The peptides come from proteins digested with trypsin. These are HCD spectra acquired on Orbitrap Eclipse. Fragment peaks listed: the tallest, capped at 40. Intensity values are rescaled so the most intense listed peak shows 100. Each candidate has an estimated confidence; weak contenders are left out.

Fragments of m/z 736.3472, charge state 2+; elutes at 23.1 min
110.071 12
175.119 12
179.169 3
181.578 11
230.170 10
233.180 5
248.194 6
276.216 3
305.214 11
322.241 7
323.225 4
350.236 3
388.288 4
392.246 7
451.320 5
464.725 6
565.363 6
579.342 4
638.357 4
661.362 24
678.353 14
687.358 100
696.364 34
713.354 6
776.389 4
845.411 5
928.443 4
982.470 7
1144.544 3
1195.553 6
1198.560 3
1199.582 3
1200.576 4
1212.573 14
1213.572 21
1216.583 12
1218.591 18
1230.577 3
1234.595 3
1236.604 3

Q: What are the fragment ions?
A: y_1 (175.119) | y_6 (661.362) | y_7 (776.389) | b_1 (392.246) | y_8-H3PO4 (845.411) | y_9-H3PO4 (982.470) | b_4-H3PO4 (713.354) | b_6-H3PO4 (928.443) | b_6-H3PO4++ (464.725) | b_9-H3PO4 (1199.582) | parent-H3PO4++ (687.358) | imm. H (110.071) | cleaved tag (305.214) | b_9-H3PO4 isotope (1200.576)

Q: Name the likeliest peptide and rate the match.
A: [+304.2071]-SHS[+79.9663]DTNIASR
Assignment confidence: 0.99

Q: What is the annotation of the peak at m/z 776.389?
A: m/z: 776.389 | Ion: y_7 | Description: the last 7 residues (DTNIASR), charge 1+

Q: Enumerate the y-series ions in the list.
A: y1, y6 and y7.

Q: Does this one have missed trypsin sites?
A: Missed sites: 0.